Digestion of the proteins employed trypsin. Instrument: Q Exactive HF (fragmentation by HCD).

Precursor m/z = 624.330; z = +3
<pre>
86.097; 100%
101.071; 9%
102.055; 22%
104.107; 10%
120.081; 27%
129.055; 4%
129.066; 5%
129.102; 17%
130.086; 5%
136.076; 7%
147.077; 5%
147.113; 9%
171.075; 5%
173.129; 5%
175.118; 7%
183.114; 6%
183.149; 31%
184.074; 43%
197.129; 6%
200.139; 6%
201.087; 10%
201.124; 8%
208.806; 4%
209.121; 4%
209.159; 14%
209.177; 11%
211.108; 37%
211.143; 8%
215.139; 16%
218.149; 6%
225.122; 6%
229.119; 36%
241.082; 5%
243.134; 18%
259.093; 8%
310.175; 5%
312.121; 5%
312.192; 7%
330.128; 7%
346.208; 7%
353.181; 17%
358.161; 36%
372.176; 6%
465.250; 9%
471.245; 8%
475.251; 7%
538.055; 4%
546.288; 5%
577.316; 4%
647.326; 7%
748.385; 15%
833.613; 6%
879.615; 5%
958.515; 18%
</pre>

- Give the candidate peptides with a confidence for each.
  (+42.01)-SVELEEALPLTTAEGAAK
P(correct): 0.99

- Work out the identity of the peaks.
  L/I immonium at 86.10; internal GA-CO at 101.07; a1 at 102.06; internal GA at 129.07; y1-H2O at 129.10; y1-NH3 at 130.09; y1 at 147.11; internal LP-CO at 183.15; internal LT-H2O at 197.13; y2-H2O at 200.14; internal EA at 201.09; a2 at 201.12; b2-H2O at 211.11; internal LP at 211.14; internal LT at 215.14; y2 at 218.15; internal EL-H2O at 225.12; b2 at 229.12; internal EE-H2O at 241.08; internal EL at 243.13; internal EE at 259.09; internal EEA-H2O at 312.12; internal PLT at 312.19; internal EEA at 330.13; y4 at 346.21; b3 at 358.16; internal ELE at 372.18; b4 at 471.25; y5 at 475.25; y6 at 546.29; y8 at 748.39; y10 at 958.52

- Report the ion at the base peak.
  The ion at m/z 86.097 is L/I immonium, corresponding to the immonium ion of leucine or isoleucine.

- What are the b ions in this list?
  b2, b3 and b4.